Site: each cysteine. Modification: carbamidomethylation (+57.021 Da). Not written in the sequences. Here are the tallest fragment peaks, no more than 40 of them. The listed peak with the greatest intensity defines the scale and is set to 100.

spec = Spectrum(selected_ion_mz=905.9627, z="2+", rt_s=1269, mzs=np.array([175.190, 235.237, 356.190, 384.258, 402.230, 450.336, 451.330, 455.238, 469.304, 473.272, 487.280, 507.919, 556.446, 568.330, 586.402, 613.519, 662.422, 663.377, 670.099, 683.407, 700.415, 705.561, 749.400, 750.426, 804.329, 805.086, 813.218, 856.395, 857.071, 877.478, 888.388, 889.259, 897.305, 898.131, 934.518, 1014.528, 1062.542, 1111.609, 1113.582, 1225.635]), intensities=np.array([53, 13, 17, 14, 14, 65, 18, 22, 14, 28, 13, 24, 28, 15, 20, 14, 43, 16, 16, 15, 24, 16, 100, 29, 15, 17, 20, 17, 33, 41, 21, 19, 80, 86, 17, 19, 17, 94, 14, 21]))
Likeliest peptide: VSQSALNPHQSPDFKR - 60% / other - 40%
Measured neutral mass: 1809.911 Da
Peak identities: 749.40 (y6) | 1014.53 (y8) | 1062.54 (b10)

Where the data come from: The sample: run type: standard. Fragmentation was done with HCD. The sample consists of synthetic peptides.